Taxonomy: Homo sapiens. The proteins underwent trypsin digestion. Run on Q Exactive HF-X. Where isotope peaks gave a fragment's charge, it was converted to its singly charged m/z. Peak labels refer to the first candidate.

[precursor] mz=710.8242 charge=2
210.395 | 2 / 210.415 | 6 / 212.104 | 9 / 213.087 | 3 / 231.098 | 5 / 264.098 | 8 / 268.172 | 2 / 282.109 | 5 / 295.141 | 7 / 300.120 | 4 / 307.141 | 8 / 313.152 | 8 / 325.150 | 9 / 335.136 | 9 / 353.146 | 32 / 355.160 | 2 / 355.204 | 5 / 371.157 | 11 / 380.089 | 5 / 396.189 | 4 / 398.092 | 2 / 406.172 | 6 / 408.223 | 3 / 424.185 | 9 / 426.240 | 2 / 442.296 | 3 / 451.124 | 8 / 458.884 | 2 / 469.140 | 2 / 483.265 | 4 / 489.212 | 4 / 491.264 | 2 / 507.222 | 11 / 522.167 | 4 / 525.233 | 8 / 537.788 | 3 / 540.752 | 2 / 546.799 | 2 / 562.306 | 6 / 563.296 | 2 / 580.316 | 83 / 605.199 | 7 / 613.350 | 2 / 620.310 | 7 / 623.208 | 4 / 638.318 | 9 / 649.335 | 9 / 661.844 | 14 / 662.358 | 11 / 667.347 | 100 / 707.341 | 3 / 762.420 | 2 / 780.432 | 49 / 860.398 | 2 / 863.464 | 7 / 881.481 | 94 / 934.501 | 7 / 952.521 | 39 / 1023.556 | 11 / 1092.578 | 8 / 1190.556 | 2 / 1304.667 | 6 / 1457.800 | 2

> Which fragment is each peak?
mz,ion
268.172,y(2)
355.204,y(3)
426.240,y(4)
483.265,y(5)
580.316,y(6)
667.347,y(7)
780.432,y(8)
881.481,y(9)
952.521,y(10)
1023.556,y(11)
1190.556,y(12)
231.098,b(2)
398.092,b(3)
469.140,b(4)
562.306,y(6)-H2O
563.296,y(6)-NH3
649.335,y(7)-H2O
762.420,y(8)-H2O
863.464,y(9)-H2O
934.501,y(10)-H2O
1092.578,y(12)-H3PO4
546.799,y(12)-H3PO4²⁺
213.087,b(2)-H2O
300.120,b(3)-H3PO4
380.089,b(3)-H2O
371.157,b(4)-H3PO4
451.124,b(4)-H2O
522.167,b(5)-H2O
623.208,b(6)-H2O
661.844,precursor-H3PO4²⁺
313.152,internal SPGA

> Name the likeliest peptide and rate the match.
ETS(ph)AATLSPGASSR(+6) (prob. 0.95)

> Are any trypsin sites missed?
Missed cleavages: none.

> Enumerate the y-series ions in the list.
y2, y3, y4, y5, y6, y7, y8, y9, y10, y11 and y12.

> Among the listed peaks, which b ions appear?
b2, b3 and b4.